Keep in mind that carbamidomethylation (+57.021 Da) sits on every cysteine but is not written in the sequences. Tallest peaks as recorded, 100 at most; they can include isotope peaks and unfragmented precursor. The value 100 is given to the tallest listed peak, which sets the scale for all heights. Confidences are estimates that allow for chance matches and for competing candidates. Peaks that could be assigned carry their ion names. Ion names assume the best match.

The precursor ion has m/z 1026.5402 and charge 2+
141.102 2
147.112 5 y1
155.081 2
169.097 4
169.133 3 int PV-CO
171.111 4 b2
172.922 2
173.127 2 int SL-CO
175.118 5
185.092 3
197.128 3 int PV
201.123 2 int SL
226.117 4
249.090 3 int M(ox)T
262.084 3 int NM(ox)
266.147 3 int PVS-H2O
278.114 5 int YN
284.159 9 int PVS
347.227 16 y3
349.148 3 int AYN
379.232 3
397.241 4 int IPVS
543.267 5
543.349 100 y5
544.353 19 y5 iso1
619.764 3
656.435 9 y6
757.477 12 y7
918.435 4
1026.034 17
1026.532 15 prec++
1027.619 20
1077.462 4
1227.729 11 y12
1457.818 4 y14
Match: VAYNM(ox)TESLGNVTIPVSLK, probability 0.90
Modifications: oxidation on M5 | Elemental formula: C90H150N22O30S | Calculated mass: 2051.0609 Da | Intensity explained: 76% | Protein: Heat shock protein 70 (PANT1444_LOCUS20574, A0A7S0NFU7) | Species: Phaeocystis antarctica | Order taken from the database: V1-A2, Y3-M5, T6-E7, S8-V12, P15-V16, S17-L18

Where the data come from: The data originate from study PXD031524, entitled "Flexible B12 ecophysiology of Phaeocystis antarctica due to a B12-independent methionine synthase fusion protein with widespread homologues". The sample was sourced from Phaeocystis antarctica. The protease here was trypsin. Mass spectrometer: Q Exactive.